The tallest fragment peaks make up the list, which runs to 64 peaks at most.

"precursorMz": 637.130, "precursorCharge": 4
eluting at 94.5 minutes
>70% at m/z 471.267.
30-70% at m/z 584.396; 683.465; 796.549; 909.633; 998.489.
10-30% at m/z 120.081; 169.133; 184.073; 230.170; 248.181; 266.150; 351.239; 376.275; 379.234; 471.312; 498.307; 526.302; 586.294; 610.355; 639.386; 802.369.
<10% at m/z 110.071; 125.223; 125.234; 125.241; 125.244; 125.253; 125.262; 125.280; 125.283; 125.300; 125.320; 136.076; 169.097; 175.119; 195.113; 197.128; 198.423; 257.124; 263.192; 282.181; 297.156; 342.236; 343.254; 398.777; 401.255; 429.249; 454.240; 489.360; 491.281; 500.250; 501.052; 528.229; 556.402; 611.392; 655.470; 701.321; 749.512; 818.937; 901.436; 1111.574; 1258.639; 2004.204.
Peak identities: y1 +R (175.12); y4 +PAQ (471.27); y5 +D (586.29); y6 +D (701.32); y7 +T (802.37); y8 +V (901.44); y9 +P (998.49); y10 +I (1111.57); y11 +F (1258.64); y15^2 (818.94); y18^4 +VLL (491.28); b1 +[TMT6plex]-L (343.25); b2 +Q (471.31); b3 +L (584.40); b4 +V (683.47); b5 +L (796.55); b6 +L (909.63); y4-NH3 (454.24); a3 (556.40); a4 (655.47); int(PA) (169.10); int(PV-CO) (169.13); int(PP) (195.11); int(PV) (197.13); int(PPA) (266.15); int(PAL) (282.18); int(PAQ) (297.16); int(LPPA) (379.23); int(PALF) (429.25); int(PPALF) (526.30); int(PVTDD) (528.23); int(PPALFI) (639.39); immonium F (120.08); whole tag (230.17)
Proposed sequence: [TMT6plex]-LQLVLLPPALFIPVTDDPAQR (high)
Modified residues: a TMT 6/10/11-plex tag on the N-terminus | Chemical formula: C117[13C]4H198N27[15N]O31 | Explained intensity: 78% | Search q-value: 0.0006 | Species: Gadus morhua | Precursor neutral mass: 2544.491 Da

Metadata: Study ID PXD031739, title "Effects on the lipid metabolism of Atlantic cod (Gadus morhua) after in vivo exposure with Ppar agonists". Sample species: Gadus morhua. Sample conditions: material: liver. Proteolytic enzyme: trypsin. Acquisition: HCD on Q Exactive.